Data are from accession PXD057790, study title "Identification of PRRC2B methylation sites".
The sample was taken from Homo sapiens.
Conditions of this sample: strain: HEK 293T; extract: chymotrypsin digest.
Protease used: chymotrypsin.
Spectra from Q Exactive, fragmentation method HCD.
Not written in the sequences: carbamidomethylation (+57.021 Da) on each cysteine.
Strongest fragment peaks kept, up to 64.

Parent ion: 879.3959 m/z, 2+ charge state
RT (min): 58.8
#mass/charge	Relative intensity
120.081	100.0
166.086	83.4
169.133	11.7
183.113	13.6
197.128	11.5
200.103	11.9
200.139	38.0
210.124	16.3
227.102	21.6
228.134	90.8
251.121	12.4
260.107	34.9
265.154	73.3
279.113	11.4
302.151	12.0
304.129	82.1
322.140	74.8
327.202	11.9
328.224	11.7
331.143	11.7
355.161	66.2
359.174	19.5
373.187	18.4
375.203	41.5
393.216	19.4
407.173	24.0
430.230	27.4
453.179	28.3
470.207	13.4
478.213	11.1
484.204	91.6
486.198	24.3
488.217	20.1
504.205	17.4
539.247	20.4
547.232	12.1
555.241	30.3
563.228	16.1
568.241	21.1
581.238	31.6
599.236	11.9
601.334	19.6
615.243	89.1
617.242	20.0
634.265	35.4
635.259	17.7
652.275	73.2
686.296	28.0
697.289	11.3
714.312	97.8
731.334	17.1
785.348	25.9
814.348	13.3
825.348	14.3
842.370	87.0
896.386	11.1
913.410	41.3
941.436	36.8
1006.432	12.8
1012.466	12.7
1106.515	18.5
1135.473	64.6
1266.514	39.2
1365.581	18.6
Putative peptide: SSFMQAPEQEMVQVF, 99%
Molecular formula: C77H116N18O25S2 | Calculated monoisotopic mass: 1756.7800 Da | Mass error: -1.6 ppm | Bond coverage: 10 of 14 | Taxon: Homo sapiens
Marked peaks:
166.086	y_1
265.154	y_2
393.216	y_3
1106.515	y_9
322.140	b_3
453.179	b_4
581.238	b_5
652.275	b_6
1006.432	b_9
1135.473	b_10
1266.514	b_11
1365.581	b_12
375.203	y_3-H2O
304.129	b_3-H2O
563.228	b_5-H2O
634.265	b_6-H2O
327.202	VQV internal
331.143	MQA internal
355.161	PEQ internal
359.174	MVQ internal
407.173	FMQ internal
478.213	FMQA internal
484.204	PEQE internal
488.217	QEMV internal
615.243	PEQEM internal
714.312	PEQEMV internal
120.081	F immonium